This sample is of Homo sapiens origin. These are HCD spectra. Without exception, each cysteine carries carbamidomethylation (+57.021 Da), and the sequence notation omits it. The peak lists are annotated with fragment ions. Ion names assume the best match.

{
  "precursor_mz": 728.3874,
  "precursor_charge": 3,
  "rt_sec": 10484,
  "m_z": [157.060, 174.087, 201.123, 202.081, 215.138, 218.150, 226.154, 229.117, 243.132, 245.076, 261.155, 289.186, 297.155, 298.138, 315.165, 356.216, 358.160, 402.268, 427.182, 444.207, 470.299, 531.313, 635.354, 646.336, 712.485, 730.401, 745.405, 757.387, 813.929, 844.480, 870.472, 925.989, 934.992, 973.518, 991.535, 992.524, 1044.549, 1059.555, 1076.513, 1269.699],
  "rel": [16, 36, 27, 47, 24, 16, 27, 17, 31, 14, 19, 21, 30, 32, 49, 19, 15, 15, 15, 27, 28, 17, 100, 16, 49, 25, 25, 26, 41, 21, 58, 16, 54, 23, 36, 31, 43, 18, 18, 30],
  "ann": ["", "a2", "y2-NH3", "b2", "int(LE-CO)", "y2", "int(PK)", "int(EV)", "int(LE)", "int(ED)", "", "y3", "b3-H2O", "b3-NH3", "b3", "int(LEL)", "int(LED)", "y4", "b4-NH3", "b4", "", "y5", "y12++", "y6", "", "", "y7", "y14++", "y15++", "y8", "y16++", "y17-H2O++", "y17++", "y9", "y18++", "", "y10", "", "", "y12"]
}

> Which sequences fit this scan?
NSLELLEDPKAEVVDEIAAK, 99%

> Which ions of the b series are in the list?
b2, b3 and b4.

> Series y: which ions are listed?
y2, y3, y4, y5, y6, y7, y8, y9, y10, y12, y14, y15, y16, y17 and y18.